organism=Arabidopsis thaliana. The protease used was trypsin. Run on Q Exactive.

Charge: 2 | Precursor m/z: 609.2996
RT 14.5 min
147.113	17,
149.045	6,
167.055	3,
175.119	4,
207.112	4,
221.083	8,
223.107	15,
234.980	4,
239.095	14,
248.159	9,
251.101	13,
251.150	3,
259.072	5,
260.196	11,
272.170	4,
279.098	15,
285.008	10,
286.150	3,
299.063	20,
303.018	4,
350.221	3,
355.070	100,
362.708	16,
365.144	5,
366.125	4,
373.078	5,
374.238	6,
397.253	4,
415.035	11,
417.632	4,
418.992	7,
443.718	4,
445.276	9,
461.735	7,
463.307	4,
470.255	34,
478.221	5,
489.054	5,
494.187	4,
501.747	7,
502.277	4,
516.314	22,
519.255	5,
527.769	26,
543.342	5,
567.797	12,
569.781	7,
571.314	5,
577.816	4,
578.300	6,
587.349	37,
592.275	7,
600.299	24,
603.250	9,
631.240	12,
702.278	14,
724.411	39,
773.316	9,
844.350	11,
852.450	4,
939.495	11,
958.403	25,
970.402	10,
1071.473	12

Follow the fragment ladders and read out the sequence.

The 2+ precursor at m/z 609.2996 corresponds to a neutral mass of 1216.585 Da.

y-ion series, C-terminus onward, starting at 19.018 (water plus a proton):
y1 147.113: +128.095 = K
y2 260.196: +113.083 = L/I
y3 374.238: +114.042 = N
y4 445.276: +71.038 = A
y5 516.314: +71.038 = A
y6 587.349: +71.035 = A
y7 724.411: +137.062 = H
y9 939.495: +215.084 = a mass that would fit N + T, or Q + S
From the end of the y ladder to the whole peptide (MH+): 278.10 = a mass that would fit D + Y, or F + M

Here is the b series, read from the N-terminus and starting from a proton (1.007):
b2 279.098: +278.091 = a mass that would fit D + Y, or F + M, or M + M(+15.99)
b3 366.125: +87.027 = S
b4 494.187: +128.062 = Q
b5 631.240: +137.053 = H
b6 702.278: +71.038 = A
b7 773.316: +71.038 = A
b8 844.350: +71.034 = A
b9 958.403: +114.053 = N
b10 1071.473: +113.070 = L/I
Delta (MH+ - H2O - last b): 128.11 = K

These steps get as far as <278.091>SQHAAANLK, leaving the gaps open. L is written for L/I.

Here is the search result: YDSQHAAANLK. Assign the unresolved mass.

The gap of 278.091 is YD, calculated 278.090.
Total: 1216.584 Da calculated, 1216.585 Da from the precursor.

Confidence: 99%
Assigned peaks:
- y1, 147.113
- a2, 251.101
- y2, 260.196
- b2, 279.098
- y7^2, 362.708
- b3, 366.125
- y3, 374.238
- y4, 445.276
- y9-NH3^2, 461.735
- y9^2, 470.255
- b4, 494.187
- y5, 516.314
- y10-NH3^2, 519.255
- y10^2, 527.769
- y6, 587.349
- parent-H2O^2, 600.299
- a5, 603.250
- b5, 631.240
- b6, 702.278
- y7, 724.411
- b7, 773.316
- b8, 844.350
- y9, 939.495
- b9, 958.403
- b10, 1071.473